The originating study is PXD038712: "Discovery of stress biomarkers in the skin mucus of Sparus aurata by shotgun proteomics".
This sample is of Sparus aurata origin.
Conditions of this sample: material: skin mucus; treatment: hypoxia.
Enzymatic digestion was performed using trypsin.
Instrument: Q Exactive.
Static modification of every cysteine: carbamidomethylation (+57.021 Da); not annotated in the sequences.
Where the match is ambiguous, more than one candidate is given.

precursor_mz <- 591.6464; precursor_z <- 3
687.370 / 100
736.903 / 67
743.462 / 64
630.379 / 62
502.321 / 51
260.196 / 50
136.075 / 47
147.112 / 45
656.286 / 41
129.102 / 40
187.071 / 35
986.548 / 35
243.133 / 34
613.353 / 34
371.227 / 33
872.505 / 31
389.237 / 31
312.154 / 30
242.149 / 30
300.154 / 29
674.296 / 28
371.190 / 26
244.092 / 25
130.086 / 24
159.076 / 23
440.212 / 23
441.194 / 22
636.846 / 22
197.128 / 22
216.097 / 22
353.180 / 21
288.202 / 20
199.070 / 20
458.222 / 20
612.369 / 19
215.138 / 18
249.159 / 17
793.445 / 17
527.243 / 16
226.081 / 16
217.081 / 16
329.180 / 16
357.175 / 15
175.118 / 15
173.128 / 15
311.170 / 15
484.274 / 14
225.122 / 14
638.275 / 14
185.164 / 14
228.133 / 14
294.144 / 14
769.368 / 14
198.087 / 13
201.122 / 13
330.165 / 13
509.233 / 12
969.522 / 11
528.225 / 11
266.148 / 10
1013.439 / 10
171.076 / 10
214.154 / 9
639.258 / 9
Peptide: QSLESELNELQIELK
Conf.: 99%
Modified residues: none; Formula: C76H129N19O29; Intensity explained: 69%; Bond coverage: 12 of 14; Source protein: Myosin-9 (MYH9, A0A671YDP7); Position in protein: 1246-1260; Protein's organism: Sparus aurata; Precursor neutral mass: 1771.917 Da; Order taken from the database: Q1-S2, S5-E6
Fragment annotation:
687.370 / 100 n/a
736.903 / 67 n/a
743.462 / 64 y6
630.379 / 62 y5
502.321 / 51 y4
260.196 / 50 y2
136.075 / 47 n/a
147.112 / 45 y1
656.286 / 41 b6-H2O
129.102 / 40 y1-H2O
187.071 / 35 n/a
986.548 / 35 y8
243.133 / 34 int. LE
613.353 / 34 y5-NH3
371.227 / 33 y3-H2O
872.505 / 31 y7
389.237 / 31 y3
312.154 / 30 b3-NH3
242.149 / 30 int. LQ
300.154 / 29 n/a
674.296 / 28 b6
371.190 / 26 int. ELQ
244.092 / 25 int. NE
130.086 / 24 y1-NH3
159.076 / 23 n/a
440.212 / 23 b4-H2O
441.194 / 22 b4-NH3
636.846 / 22 n/a
197.128 / 22 n/a
216.097 / 22 b2
353.180 / 21 int. ELQ-H2O
288.202 / 20 n/a
199.070 / 20 b2-NH3
458.222 / 20 b4
612.369 / 19 y5-H2O
215.138 / 18 int. LE-CO
249.159 / 17 n/a
793.445 / 17 n/a
527.243 / 16 b5-H2O
226.081 / 16 int. NE-H2O
217.081 / 16 int. ES
329.180 / 16 b3
357.175 / 15 int. ELN
175.118 / 15 n/a
173.128 / 15 int. SL-CO
311.170 / 15 b3-H2O
484.274 / 14 int. ELQI
225.122 / 14 int. LE-H2O
638.275 / 14 n/a
185.164 / 14 n/a
228.133 / 14 int. LN
294.144 / 14 n/a
769.368 / 14 b7-H2O
198.087 / 13 b2-H2O
201.122 / 13 int. SL
330.165 / 13 int. SLE
509.233 / 12 n/a
969.522 / 11 y8-NH3
528.225 / 11 b5-NH3
266.148 / 10 n/a
1013.439 / 10 b9-NH3
171.076 / 10 n/a
214.154 / 9 int. LQ-CO
639.258 / 9 n/a